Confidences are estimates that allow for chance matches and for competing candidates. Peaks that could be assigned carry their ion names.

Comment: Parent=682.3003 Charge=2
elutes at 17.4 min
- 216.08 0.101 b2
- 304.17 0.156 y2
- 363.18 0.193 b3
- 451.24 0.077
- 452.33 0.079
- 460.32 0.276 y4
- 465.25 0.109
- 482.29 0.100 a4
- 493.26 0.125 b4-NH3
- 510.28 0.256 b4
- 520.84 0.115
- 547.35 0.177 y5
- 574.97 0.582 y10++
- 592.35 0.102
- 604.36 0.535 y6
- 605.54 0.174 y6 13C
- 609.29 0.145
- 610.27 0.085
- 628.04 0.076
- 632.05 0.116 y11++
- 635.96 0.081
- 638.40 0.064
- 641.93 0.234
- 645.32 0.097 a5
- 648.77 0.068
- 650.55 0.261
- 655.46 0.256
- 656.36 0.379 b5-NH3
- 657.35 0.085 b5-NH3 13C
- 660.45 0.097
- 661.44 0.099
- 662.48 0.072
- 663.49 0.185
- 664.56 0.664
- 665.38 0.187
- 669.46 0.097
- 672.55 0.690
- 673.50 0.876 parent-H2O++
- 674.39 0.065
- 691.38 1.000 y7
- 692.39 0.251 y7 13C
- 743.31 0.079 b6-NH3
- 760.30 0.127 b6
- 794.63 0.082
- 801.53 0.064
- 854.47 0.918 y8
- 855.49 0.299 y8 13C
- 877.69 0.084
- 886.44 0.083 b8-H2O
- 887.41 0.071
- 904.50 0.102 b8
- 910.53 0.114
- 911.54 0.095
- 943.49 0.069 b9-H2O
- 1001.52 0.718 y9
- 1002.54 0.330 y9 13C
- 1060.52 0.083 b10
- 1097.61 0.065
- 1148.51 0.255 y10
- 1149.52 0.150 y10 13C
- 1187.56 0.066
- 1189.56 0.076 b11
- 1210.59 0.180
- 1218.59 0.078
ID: TNM[Oxidation]FYSGSGVER [99%]
PTMs: oxidation on M3; Matched intensity: 65%; Residues whose order the peaks leave open: G9-V10

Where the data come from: Species sampled: Rattus norvegicus. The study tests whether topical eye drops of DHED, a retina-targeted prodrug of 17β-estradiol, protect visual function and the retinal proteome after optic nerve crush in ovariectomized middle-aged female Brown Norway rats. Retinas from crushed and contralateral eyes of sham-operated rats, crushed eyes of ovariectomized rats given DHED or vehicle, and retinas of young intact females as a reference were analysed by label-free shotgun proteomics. Sample conditions: strain: Brown Norway; material: retina. Proteins were proteolysed with trypsin. Spectra from LTQ Orbitrap Velos. Fragments were measured at unit resolution, so match them within 0.5 m/z.